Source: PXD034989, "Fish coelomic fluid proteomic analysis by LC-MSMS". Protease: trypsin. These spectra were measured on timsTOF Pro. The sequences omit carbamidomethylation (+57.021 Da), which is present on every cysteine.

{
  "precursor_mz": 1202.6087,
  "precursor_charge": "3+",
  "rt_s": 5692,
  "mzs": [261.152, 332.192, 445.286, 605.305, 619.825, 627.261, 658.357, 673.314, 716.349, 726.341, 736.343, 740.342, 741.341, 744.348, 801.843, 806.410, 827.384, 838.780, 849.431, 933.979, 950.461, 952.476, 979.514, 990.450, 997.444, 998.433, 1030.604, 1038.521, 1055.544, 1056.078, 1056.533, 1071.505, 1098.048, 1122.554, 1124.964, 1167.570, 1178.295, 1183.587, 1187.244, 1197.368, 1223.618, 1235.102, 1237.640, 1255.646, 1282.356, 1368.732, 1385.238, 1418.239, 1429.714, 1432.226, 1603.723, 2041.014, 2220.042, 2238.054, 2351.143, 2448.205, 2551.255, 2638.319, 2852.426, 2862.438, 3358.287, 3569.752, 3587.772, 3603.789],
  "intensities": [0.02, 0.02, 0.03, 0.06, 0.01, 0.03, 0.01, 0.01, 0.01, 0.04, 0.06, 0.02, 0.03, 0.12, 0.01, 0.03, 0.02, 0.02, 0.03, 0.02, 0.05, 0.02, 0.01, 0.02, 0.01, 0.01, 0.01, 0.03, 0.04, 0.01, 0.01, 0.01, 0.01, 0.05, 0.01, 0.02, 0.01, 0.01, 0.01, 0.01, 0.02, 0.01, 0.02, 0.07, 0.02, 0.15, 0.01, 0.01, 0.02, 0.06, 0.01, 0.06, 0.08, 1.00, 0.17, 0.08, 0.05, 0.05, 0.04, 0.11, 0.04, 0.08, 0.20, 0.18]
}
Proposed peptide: LDVGSNSAPTLTVLPPSSEELSSTTTATLMCLANK
Probability correct: 90%
Could also be: -
Mods: only the fixed ones
Calculated mass: 3604.7852 Da
Share of listed intensity explained: 66%
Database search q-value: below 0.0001
Observed mass: 3604.804 Da
Residues whose order the peaks leave open: L1-S7, P9-L11, T12-V13, P15-E20, L21-T24, T26-T28, C31-L32, N34-K35
Peak labels: 261.152 = y2 | 332.192 = y3 | 605.305 = y5 | 627.261 = PPSSEE internal | 673.314 = b7 | 726.341 = b8-18 | 736.343 = y6 | 741.341 = y14-17^2 | 744.348 = b8 | 806.410 = y15^2 | 849.431 = y7 | 1055.544 = b11 | 1122.554 = y10 | 1167.570 = y22-17^2 | 1223.618 = y11 | 1237.640 = b13-18 | 1255.646 = b13 | 1368.732 = b14 | 2220.042 = y21-18 | 2238.054 = y21 | 2351.143 = y22 | 2551.255 = y24 | 2638.319 = b27-18 | 2852.426 = b29-18 | 2862.438 = y27